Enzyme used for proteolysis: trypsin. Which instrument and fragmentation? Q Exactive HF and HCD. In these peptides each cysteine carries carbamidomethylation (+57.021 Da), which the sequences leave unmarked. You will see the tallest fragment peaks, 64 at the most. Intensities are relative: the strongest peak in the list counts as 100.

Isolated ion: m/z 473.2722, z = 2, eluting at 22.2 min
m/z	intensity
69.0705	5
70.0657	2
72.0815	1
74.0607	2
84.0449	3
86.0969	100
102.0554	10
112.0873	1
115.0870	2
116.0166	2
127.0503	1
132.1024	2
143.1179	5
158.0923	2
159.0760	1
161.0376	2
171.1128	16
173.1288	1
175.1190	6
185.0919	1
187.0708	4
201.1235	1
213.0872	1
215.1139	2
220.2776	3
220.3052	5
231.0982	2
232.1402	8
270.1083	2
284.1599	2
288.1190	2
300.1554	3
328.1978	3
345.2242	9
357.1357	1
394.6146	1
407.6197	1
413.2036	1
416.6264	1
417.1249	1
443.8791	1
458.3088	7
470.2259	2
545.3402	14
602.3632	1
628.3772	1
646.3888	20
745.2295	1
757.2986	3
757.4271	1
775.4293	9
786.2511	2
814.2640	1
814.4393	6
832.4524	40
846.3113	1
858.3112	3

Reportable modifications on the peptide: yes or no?
No.

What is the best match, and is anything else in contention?
LGTDTLRVA [strong, 85%]

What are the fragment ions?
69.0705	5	none
70.0657	2	none
72.0815	1	imm. V
74.0607	2	imm. T
84.0449	3	none
86.0969	100	imm. L/I
102.0554	10	none
112.0873	1	imm. R-NH3
115.0870	2	none
116.0166	2	none
127.0503	1	none
132.1024	2	none
143.1179	5	a2
158.0923	2	none
159.0760	1	GT internal
161.0376	2	none
171.1128	16	b2
173.1288	1	none
175.1190	6	none
185.0919	1	none
187.0708	4	none
201.1235	1	none
213.0872	1	none
215.1139	2	none
220.2776	3	none
220.3052	5	none
231.0982	2	none
232.1402	8	none
270.1083	2	none
284.1599	2	none
288.1190	2	none
300.1554	3	none
328.1978	3	y3-NH3
345.2242	9	y3
357.1357	1	none
394.6146	1	none
407.6197	1	none
413.2036	1	none
416.6264	1	none
417.1249	1	none
443.8791	1	none
458.3088	7	y4
470.2259	2	b5-H2O
545.3402	14	none
602.3632	1	none
628.3772	1	none
646.3888	20	none
745.2295	1	none
757.2986	3	none
757.4271	1	b7
775.4293	9	y7
786.2511	2	none
814.2640	1	none
814.4393	6	y8-H2O
832.4524	40	y8
846.3113	1	none
858.3112	3	none

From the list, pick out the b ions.
b2 and b7.

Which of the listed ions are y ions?
y3, y4, y7 and y8.

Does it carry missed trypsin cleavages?
No cut occurred after R7, so the count is 1.

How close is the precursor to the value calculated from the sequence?
Theory gives m/z 473.2718; the error is then +0.8 ppm.